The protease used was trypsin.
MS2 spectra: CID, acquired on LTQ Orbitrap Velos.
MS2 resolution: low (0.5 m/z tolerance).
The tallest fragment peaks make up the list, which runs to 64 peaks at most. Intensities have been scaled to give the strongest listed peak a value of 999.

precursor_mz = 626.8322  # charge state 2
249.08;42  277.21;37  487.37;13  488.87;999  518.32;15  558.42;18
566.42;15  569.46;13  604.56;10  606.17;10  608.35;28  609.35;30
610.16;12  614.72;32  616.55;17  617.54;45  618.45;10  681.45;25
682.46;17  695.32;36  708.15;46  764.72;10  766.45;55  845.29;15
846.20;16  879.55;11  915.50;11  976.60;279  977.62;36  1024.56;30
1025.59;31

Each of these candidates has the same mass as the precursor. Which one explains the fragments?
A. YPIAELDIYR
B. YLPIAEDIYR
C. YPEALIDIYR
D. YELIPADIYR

Chosen: B (YLPIAEDIYR). Matches (b and y ions) = 3 for A, 10 for B, 2 for C and 3 for D.

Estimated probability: 99%
What each peak is:
695.32 → y5
766.45 → y6
976.60 → y8
488.87 → y8^2+
277.21 → b2
487.37 → b4
558.42 → b5
249.08 → a2
977.62 → y8 isotope